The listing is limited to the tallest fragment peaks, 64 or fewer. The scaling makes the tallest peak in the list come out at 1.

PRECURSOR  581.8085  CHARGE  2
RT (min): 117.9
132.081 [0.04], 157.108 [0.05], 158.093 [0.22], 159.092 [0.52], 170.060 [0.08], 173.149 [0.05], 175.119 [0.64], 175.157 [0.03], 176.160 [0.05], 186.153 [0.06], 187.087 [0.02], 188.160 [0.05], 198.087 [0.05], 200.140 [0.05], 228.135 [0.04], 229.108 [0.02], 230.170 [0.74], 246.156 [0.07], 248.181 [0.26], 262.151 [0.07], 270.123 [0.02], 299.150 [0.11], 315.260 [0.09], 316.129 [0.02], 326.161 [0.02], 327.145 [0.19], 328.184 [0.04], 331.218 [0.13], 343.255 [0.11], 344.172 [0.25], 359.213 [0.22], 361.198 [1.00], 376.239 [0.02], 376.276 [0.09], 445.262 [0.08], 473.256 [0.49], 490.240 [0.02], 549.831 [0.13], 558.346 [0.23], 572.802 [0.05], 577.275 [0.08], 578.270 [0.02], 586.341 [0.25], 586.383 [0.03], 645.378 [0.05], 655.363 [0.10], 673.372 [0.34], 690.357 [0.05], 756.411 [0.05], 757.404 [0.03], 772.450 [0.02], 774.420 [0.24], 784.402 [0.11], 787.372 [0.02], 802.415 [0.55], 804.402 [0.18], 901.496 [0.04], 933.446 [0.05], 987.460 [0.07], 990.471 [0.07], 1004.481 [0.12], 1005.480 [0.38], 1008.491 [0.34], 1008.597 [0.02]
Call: (tmt)-ENISEWR 99%
Modified residues: a TMT 6/10/11-plex tag on the N-terminus | Molecular formula: C48[13C]4H80N13[15N]O16 | Precursor mass error: +3.7 ppm | Explained intensity: 70% | Bond coverage: 6 of 6 | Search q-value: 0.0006 | Protein match: Ribose-phosphate pyrophosphokinase 1 (PRPS1, P60891) | Protein positions: 157-163 | Taxon: Homo sapiens | Neutral mass: 1161.602 Da | Residues the ladder does not order: none
Assigned peaks:
m/z 175.119: y1 +R
m/z 361.198: y2 +W
m/z 490.240: y3 +E
m/z 577.275: y4 +S
m/z 690.357: y5 +I
m/z 804.402: y6 +N
m/z 359.213: b1 +(tmt)-E
m/z 473.256: b2 +N
m/z 586.341: b3 +I
m/z 673.372: b4 +S
m/z 802.415: b5 +E
m/z 157.108: y1-H2O
m/z 158.093: y1-NH3
m/z 344.172: y2-NH3
m/z 787.372: y6-NH3
m/z 655.363: b4-H2O
m/z 784.402: b5-H2O
m/z 331.218: a1
m/z 445.262: a2
m/z 558.346: a3
m/z 645.378: a4
m/z 774.420: a5
m/z 572.802: prec-H2O 2+
m/z 200.140: internal-NI-CO
m/z 228.135: internal-NI
m/z 316.129: internal-EW
m/z 159.092: imm W
m/z 230.170: cleaved tag

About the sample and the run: Sample organism: Homo sapiens. Sample details: material: lung tissue; clinical group: never-smoker lung adenocarcinoma without EGFR or ALK alteration; extract: tryptic peptides, high-pH reversed-phase fraction, global proteome; fraction: 22. Proteolysis: trypsin. Acquisition details: instrument Q Exactive, fragmentation HCD.